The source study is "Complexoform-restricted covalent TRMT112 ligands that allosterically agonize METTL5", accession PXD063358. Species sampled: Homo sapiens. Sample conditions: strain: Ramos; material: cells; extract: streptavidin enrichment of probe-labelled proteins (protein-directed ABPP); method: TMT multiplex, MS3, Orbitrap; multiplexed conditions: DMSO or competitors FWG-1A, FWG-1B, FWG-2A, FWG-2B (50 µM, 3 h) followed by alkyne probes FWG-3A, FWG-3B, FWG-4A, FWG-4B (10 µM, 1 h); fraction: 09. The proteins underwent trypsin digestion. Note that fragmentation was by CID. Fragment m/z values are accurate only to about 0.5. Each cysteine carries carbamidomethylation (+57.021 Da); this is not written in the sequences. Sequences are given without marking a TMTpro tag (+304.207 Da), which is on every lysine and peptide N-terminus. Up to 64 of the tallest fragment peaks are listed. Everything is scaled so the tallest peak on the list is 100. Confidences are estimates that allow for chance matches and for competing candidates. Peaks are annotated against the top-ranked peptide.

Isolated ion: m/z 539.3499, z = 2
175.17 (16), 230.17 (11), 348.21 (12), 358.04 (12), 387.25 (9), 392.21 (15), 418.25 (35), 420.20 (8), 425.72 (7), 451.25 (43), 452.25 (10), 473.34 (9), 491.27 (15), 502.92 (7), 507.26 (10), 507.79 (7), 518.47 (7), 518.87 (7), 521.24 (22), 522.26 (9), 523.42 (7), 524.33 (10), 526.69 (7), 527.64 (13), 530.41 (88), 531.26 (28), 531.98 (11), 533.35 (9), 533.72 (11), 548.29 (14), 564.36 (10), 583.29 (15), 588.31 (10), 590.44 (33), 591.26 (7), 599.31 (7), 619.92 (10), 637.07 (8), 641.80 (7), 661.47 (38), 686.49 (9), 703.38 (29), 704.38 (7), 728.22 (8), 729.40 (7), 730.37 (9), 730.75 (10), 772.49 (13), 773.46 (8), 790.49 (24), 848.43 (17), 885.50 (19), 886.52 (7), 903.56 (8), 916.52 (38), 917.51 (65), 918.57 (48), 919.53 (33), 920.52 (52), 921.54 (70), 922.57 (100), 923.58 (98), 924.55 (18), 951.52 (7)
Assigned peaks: 175.17 = y1+, 392.21 = b1+, 473.34 = b2-H2O+, 491.27 = b2+, 530.41 = parent-H2O++, 590.44 = b3+, 591.26 = b3+ iso1, 686.49 = y6+, 703.38 = b4+, 704.38 = b4+ iso1, 772.49 = b5-H2O+, 773.46 = b5-H2O+ iso1, 790.49 = b5+, 885.50 = b6-H2O+, 886.52 = b6-H2O+ iso1, 903.56 = b6+
ID: SVVISLR (almost certain)
Modifications: only the fixed ones; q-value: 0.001; Measured neutral mass: 1076.685 Da; Order not fixed by the main ion series: none